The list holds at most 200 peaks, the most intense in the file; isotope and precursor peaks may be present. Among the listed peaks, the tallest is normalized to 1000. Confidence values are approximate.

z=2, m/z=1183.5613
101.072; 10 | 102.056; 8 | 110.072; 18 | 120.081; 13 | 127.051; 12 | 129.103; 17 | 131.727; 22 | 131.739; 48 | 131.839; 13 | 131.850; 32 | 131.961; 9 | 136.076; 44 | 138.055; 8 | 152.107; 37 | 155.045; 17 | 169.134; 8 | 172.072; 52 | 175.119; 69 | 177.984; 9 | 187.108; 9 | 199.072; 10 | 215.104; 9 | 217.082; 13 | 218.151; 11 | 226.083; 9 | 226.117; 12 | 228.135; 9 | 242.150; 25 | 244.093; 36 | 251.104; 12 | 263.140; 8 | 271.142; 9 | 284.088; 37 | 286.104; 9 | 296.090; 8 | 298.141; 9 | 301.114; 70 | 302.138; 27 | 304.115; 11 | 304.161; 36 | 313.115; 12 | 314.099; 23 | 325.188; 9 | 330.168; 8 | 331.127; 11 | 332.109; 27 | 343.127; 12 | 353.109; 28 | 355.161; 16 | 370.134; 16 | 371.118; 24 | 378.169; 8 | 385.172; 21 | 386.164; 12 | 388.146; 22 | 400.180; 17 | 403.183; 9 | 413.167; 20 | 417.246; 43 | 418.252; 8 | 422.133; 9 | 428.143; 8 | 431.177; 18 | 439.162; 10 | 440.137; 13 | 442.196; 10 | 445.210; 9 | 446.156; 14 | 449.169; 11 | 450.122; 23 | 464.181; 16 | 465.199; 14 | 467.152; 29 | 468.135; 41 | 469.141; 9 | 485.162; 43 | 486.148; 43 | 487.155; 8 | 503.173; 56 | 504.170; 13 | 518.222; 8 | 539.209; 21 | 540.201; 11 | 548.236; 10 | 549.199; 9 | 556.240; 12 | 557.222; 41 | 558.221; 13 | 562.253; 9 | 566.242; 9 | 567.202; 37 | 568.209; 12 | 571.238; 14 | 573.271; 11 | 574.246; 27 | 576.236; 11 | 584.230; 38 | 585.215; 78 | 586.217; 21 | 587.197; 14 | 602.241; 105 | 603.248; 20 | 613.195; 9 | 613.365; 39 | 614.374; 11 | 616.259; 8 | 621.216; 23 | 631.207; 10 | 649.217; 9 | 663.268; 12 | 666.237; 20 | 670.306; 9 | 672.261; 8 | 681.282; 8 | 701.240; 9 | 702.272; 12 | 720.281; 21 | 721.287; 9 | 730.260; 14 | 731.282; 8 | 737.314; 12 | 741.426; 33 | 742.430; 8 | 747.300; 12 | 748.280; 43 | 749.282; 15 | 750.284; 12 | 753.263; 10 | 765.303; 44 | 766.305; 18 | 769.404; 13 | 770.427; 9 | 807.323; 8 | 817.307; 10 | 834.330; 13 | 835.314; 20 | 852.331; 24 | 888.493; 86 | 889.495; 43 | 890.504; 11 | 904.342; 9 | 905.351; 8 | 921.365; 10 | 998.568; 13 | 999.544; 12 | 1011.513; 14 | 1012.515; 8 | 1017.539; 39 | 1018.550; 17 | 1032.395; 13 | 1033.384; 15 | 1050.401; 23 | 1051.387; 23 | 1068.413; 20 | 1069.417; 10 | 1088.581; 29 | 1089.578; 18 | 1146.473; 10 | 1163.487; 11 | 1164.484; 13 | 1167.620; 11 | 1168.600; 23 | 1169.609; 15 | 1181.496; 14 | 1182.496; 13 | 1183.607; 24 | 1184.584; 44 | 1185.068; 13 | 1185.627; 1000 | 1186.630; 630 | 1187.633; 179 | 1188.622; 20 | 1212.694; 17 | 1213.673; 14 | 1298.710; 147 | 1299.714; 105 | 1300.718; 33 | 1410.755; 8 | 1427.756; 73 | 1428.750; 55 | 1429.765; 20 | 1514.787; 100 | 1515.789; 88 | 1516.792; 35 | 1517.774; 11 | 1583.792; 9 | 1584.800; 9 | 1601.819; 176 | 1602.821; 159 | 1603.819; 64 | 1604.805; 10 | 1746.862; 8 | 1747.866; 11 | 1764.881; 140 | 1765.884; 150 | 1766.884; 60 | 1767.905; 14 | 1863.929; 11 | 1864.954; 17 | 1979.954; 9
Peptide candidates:
1) GNESDVYSSEIPAEFQK(cr)LER [secure]
Mass error: +0.3 ppm
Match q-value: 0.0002
Protein's organism: Escherichia coli
Observed mass: 2365.108 Da
Residues whose order the peaks leave open: G1-N2
Peak annotations: imm Q at 101.072 | imm E at 102.056 | imm F at 120.081 | imm Y at 136.076 | b2-NH3 at 155.045 | b2 at 172.072 | y1 at 175.119 | DV-CO internal at 187.108 | ES-H2O internal at 199.072 | DV internal at 215.104 | ES internal at 217.082 | NE-H2O internal at 226.083 | NE internal at 244.093 | YS internal at 251.104 | VY internal at 263.140 | b3-NH3 at 284.088 | SSE-H2O internal at 286.104 | PAE internal at 298.141 | b3 at 301.114 | SSE internal at 304.115 | y2 at 304.161 | NES-H2O internal at 313.115 | ESD-H2O internal at 314.099 | QK(cr) internal at 325.188 | SEI internal at 330.168 | NES internal at 331.127 | ESD internal at 332.109 | b4-H2O at 370.134 | b4-NH3 at 371.118 | DVY internal at 378.169 | b4 at 388.146 | y3 at 417.246 | y3 M+1 at 418.252 | ESDV internal at 431.177 | PAEF internal at 445.210 | SDVY internal at 465.199 | b5-H2O at 485.162 | b5-NH3 at 486.148 | b5-NH3 M+1 at 487.155 | b5 at 503.173 | a6 at 574.246 | b6-H2O at 584.230 | b6-NH3 at 585.215 | b6-NH3 M+1 at 586.217 | b6 at 602.241 | b6 M+1 at 603.248 | y4 at 613.365 | y4 M+1 at 614.374 | a7 at 737.314 | y5 at 741.426 | y5 M+1 at 742.430 | b7-H2O at 747.300 | b7-NH3 at 748.280 | b7-NH3 M+1 at 749.282 | b7-NH3 M+2 at 750.284 | b7 at 765.303 | b7 M+1 at 766.305 | b8-H2O at 834.330 | b8-NH3 at 835.314 | b8 at 852.331 | y6 at 888.493 | y6 M+1 at 889.495 | y6 M+2 at 890.504 | b9-H2O at 921.365 | y7 at 1017.539 | y7 M+1 at 1018.550 | b10-H2O at 1050.401 | b10-NH3 at 1051.387 | b10 at 1068.413 | b10 M+1 at 1069.417 | y8 at 1088.581 | y8 M+1 at 1089.578 | b11-H2O at 1163.487 | b11-H2O M+1 at 1164.484 | y9-H2O at 1167.620 | y9-NH3 at 1168.600 | y9-NH3 M+1 at 1169.609 | b11 at 1181.496 | b11 M+1 at 1182.496 | y9 at 1185.627 | y9 M+1 at 1186.630 | y9 M+2 at 1187.633 | y10 at 1298.710 | y10 M+1 at 1299.714 | y10 M+2 at 1300.718 | y11 at 1427.756 | y11 M+1 at 1428.750 | y11 M+2 at 1429.765 | y12 at 1514.787 | y12 M+1 at 1515.789 | y12 M+2 at 1516.792 | y13-NH3 at 1584.800 | y13 at 1601.819 | y13 M+1 at 1602.821 | y13 M+2 at 1603.819 | y14-H2O at 1746.862 | y14-NH3 at 1747.866 | y14 at 1764.881 | y14 M+1 at 1765.884 | y14 M+2 at 1766.884

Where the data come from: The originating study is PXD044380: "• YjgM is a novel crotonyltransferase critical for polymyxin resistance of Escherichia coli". The sample was obtained from Escherichia coli. Cleavage enzyme: trypsin. Tandem mass spectra were obtained on Q Exactive by means of HCD fragmentation.